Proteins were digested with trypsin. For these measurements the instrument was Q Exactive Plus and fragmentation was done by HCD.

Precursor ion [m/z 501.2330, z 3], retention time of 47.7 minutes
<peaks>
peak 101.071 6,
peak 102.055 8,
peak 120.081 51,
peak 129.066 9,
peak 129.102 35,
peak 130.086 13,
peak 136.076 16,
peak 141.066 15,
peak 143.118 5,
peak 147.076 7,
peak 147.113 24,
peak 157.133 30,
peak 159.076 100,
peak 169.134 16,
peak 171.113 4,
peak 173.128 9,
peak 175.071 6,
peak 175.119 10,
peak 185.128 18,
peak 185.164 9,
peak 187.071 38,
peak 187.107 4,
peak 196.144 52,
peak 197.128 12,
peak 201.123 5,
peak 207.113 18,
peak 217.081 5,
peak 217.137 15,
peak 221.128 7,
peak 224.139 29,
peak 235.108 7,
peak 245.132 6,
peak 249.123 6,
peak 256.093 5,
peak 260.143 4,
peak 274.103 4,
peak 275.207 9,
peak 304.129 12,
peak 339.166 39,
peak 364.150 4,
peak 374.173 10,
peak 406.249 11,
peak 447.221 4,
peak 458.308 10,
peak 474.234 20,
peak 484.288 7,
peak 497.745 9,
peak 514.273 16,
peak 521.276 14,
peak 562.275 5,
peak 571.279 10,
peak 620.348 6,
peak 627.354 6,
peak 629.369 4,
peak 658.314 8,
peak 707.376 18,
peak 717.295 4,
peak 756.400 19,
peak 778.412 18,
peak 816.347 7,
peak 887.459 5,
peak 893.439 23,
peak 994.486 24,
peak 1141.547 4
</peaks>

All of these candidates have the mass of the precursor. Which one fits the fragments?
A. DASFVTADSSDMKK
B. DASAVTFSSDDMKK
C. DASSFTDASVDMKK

Select C (DASSFTDASVDMKK). Per candidate, the matched b and y ions number 7 for A, 7 for B and 16 for C.

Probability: 99%
Peak assignments: 120.081 = immonium F; 129.102 = y1-H2O; 130.086 = y1-NH3; 147.076 = SS-CO internal; 147.113 = y1; 159.076 = a2; 175.071 = SS internal; 187.071 = b2; 187.107 = SV internal; 207.113 = SF-CO internal; 217.081 = TD internal; 221.128 = FT-CO internal; 235.108 = SF internal; 249.123 = FT internal; 256.093 = b3-H2O; 260.143 = MK internal; 274.103 = b3; 275.207 = y2; 364.150 = FTD internal; 406.249 = y3; 447.221 = y8++; 474.234 = VDMK internal; 497.745 = y9++; 521.276 = y4; 562.275 = y10-H2O++; 571.279 = y10++; 620.348 = y5; 658.314 = y12++; 707.376 = y6; 778.412 = y7; 893.439 = y8; 994.486 = y9; 1141.547 = y10
Likely also present: LMELPNQR/2 at m/z 500.77, with 175.119 = y1; 245.132 = b2; 374.173 = b3; 514.273 = y4; 627.354 = y5; 756.400 = y6